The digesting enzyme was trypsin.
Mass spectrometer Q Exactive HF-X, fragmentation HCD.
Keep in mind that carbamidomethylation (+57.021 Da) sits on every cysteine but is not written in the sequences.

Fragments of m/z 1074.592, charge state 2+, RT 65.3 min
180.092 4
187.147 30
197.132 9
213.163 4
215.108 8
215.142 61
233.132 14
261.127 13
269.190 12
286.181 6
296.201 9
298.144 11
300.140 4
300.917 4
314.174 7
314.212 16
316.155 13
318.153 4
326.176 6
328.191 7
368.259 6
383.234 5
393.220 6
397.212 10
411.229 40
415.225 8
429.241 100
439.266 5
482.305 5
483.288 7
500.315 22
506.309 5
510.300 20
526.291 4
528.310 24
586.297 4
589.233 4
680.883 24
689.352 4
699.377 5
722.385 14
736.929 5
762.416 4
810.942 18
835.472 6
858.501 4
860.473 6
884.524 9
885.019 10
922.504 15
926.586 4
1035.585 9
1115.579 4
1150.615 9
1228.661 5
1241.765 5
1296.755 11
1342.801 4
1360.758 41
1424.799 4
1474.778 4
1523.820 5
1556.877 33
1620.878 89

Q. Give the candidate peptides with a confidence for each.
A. TLVDVPYPLDISISEIM[Oxidation]VK (0.99)

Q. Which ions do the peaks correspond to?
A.
m/z 429.24: b4
m/z 1620.88: y14
m/z 215.14: b2
m/z 1360.76: y12
m/z 411.23: b4-H2O
m/z 1556.88: y14-CH4SO
m/z 187.15: a2
m/z 528.31: b5
m/z 680.88: y12++
m/z 500.32: a5
m/z 510.30: b5-H2O
m/z 810.94: y14++
m/z 314.21: b3
m/z 922.50: y8
m/z 722.39: y6
m/z 233.13: PY-CO internal
m/z 261.13: PY internal
m/z 316.16: DIS internal
m/z 1296.76: y12-CH4SO
m/z 298.14: DIS-H2O internal
m/z 1035.59: y9
m/z 296.20: b3-H2O
m/z 197.13: b2-H2O
m/z 1150.62: y10
m/z 328.19: LVD internal
m/z 314.17: VDV internal
m/z 326.18: PLD internal
m/z 835.47: y7
m/z 393.22: y3
m/z 860.47: y15++
m/z 1523.82: y13
m/z 699.38: PYPLDI internal
m/z 506.31: y4
m/z 586.30: PYPLD internal
m/z 762.42: y13++
m/z 526.29: PLDIS internal
m/z 858.50: y8-CH4SO
m/z 213.16: LV internal